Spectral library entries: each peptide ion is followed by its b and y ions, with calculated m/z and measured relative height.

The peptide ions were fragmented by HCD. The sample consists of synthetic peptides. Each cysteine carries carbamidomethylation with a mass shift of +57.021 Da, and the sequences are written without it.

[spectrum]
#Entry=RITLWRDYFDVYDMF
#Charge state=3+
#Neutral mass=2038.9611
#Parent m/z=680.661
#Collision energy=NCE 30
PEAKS
166.086,28 (y1)
297.127,7 (y2)
471.269,7 (b7^2)
552.801,1 (b8^2)
626.335,2 (b9^2)
683.849,36 (b10^2)
733.383,21 (b11^2)
814.915,8 (b12^2)
872.428,100 (b13^2)
937.948,16 (b14^2)

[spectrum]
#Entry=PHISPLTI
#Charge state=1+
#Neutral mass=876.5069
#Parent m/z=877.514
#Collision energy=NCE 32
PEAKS
233.150,4 (y2)
235.119,100 (b2)
348.203,24 (b3)
435.235,39 (b4)
443.286,18 (y4)
530.318,18 (y5)
532.288,4 (b5)
645.372,14 (b6)
746.420,7 (b7)
780.461,8 (y7)

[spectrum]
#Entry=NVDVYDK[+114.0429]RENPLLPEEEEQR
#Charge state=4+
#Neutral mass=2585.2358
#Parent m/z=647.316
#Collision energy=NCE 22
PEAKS
214.119,12 (b2)
303.178,2 (y2)
329.146,5 (b3)
428.214,5 (b4)
432.220,4 (y3)
458.704,100 (y7^2)
482.232,2 (b11^3)
515.246,5 (y8^2)
519.927,10 (b12^3)
557.621,11 (b13^3)
561.263,7 (y4)
591.277,1 (b5)
674.318,2 (b10^2)
690.305,11 (y5)
706.304,2 (b6)
720.350,2 (y16^3)
722.844,4 (b11^2)
753.373,1 (y17^3)
779.386,27 (b12^2)
791.715,9 (y18^3)
819.348,6 (y6)
835.928,54 (b13^2)
916.401,61 (y7)
948.976,3 (b15^2)
1013.497,2 (b16^2)
1029.485,4 (y8)

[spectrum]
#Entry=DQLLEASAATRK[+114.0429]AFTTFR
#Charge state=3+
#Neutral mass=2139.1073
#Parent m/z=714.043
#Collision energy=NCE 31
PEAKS
175.119,2 (y1)
244.093,67 (b2)
357.177,31 (b3)
470.261,4 (b4)
524.283,1 (y4)
570.817,1 (y8^2)
599.304,2 (b5)
621.341,2 (y9^2)
656.860,8 (y10^2)
670.341,1 (b6)
671.351,2 (y5)
692.378,9 (y11^2)
735.894,28 (y12^2)
742.388,3 (y6)
771.413,52 (y13^2)
835.934,100 (y14^2)
892.476,97 (y15^2)
949.018,65 (y16^2)
984.526,1 (y7)

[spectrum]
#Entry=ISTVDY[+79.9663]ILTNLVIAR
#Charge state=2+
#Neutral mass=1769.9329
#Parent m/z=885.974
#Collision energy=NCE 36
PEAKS
175.119,37 (y1)
201.123,6 (b2)
246.156,32 (y2)
359.240,24 (y3)
458.309,9 (y4)
571.393,8 (y5)
685.436,31 (y6)
786.483,80 (y7)
899.567,100 (y8)
1012.651,48 (y9)
1255.681,26 (y10)
1370.708,53 (y11)
1469.776,9 (y12)

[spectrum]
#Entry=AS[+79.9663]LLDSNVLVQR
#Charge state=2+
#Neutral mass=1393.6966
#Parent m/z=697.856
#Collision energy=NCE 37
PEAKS
175.119,19 (y1)
239.043,3 (b2)
303.178,18 (y2)
352.127,1 (b3)
402.246,21 (y3)
515.330,32 (y4)
614.398,18 (y5)
728.441,21 (y6)
815.473,64 (y7)
930.500,100 (y8)
993.465,1 (b9)
1043.584,46 (y9)
1156.668,2 (y10)